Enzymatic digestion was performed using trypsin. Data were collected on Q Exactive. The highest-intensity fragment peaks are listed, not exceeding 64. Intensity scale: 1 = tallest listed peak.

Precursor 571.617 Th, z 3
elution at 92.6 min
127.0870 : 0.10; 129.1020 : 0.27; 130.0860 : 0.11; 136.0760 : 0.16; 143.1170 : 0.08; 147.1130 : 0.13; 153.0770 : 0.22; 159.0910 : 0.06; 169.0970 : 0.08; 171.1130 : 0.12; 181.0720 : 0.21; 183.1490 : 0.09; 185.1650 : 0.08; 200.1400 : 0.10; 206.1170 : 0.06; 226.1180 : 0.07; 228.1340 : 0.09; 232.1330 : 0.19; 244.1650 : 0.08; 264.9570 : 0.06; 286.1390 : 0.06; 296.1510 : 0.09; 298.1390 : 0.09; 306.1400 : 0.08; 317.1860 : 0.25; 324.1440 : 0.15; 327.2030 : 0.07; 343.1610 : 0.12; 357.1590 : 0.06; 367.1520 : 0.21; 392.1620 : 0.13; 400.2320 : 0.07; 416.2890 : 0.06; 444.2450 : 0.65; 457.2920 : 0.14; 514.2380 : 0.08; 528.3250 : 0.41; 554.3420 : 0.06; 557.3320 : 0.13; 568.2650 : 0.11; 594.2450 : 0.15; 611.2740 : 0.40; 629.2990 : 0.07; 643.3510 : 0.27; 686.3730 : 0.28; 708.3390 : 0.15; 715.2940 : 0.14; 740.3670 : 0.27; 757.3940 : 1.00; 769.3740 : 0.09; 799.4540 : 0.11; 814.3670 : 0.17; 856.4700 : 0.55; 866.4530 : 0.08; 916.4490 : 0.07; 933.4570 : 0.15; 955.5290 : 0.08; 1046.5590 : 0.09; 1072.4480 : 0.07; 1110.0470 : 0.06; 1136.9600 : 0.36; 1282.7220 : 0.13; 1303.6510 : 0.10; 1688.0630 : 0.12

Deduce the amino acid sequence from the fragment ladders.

Neutral mass 1711.829 Da (precursor m/z 571.617, 3+).

y series, read from the C-terminus, beginning at water plus a proton (19.018):
y1 147.1130: +128.0952 = K
y2 244.1650: +97.0520 = P
y4 457.2920: +213.1270 = a gap that fits G + R, or N + V (order open)
y5 528.3250: +71.0330 = A
y6 643.3510: +115.0260 = D
y7 757.3940: +114.0430 = N
y8 856.4700: +99.0760 = V
y9 955.5290: +99.0590 = V
Subtracting the last y ion from MH+: 757.31 = a gap, left open

The b-ion series, read from the N-terminus, with a start of 1.007 (one proton):
b1 181.0720: +180.0647 = H with the terminal +43.01
b2 367.1520: +186.0800 = W
b4 611.2740: +244.1220 = a gap that fits F + P, or L/I + M (order open)

The complement of y 955.5290 lies 147.04 from b 611.2740: M(+15.99)

These steps get as far as (carb)-HW{244.1220}M(ox)VVNDA{213.1270}PK, leaving the gaps open.

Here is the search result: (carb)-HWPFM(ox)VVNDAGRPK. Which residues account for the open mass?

PF accounts for the 244.1220 gap (calc. 244.121).
GR accounts for the 213.1270 gap (calc. 213.123).
Peptide mass: 1711.825 Da (calculated).

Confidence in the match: 0.90
Peaks accounted for: y1 +K = 147.1130 | y2 +P = 244.1650 | y4 +GR = 457.2920 | y5 +A = 528.3250 | y6 +D = 643.3510 | y7 +N = 757.3940 | y8 +V = 856.4700 | y9 +V = 955.5290 | b1 +(carb)-H = 181.0720 | b2 +W = 367.1520 | b4 +PF = 611.2740 | b4^2 = 306.1400 | y1-18 = 129.1020 | y1-17 = 130.0860 | y7-17 = 740.3670 | a1 = 153.0770 | internal PFM(ox) = 392.1620 | imm W = 159.0910